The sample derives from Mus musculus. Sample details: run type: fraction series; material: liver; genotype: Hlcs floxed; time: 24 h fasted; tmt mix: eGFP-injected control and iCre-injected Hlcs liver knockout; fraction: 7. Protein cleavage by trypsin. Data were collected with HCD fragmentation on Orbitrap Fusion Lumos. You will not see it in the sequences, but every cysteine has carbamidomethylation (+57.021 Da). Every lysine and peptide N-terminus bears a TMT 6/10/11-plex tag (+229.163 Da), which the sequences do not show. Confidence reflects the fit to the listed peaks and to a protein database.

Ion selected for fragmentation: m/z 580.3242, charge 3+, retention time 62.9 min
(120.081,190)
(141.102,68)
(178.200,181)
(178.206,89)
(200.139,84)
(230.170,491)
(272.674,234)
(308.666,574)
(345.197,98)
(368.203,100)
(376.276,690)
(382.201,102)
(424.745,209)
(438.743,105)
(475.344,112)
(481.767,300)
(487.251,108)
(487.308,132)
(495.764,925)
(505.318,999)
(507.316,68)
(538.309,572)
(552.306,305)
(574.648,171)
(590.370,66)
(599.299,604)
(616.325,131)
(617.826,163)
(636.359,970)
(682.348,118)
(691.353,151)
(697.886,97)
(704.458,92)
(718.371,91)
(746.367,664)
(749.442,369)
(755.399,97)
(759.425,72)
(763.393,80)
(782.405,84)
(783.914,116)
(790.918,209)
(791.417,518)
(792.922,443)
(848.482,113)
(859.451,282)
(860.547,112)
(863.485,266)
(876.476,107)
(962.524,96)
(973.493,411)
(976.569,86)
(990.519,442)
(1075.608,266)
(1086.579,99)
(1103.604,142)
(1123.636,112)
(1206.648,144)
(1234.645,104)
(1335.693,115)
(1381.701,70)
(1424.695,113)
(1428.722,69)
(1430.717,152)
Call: DRDFLNLMEK
Confidence: 99%
Not ruled out: none close
PTMs: only the fixed ones; Chemical formula: C71[13C]8H129N17[15N]2O22S; Calculated mass: 1737.9489 Da; Matched intensity: 70%; Bond coverage: 8 of 9; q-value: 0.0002; Neutral mass: 1737.951 Da
Fragment annotation: {"y1": 376.276, "y2": 505.318, "y3": 636.359, "y4": 749.442, "y5": 863.485, "y6": 976.569, "y7": 1123.636, "y9 2+": 697.886, "b1": 345.197, "b3": 616.325, "b3 2+": 308.666, "b4": 763.393, "b4 2+": 382.201, "b5": 876.476, "b5 2+": 438.743, "b6": 990.519, "b6 2+": 495.764, "b7": 1103.604, "b7 2+": 552.306, "b8": 1234.645, "b8 2+": 617.826, "b9 2+": 682.348, "y2-H2O": 487.308, "b3-NH3": 599.299, "b4-NH3": 746.367, "b5-NH3": 859.451, "b6-NH3": 973.493, "b6-NH3 2+": 487.251, "b7-NH3": 1086.579, "a5": 848.482, "a6": 962.524, "a7": 1075.608, "a8": 1206.648, "p-NH3 3+": 574.648, "imm. F": 120.081, "intact tag": 230.170}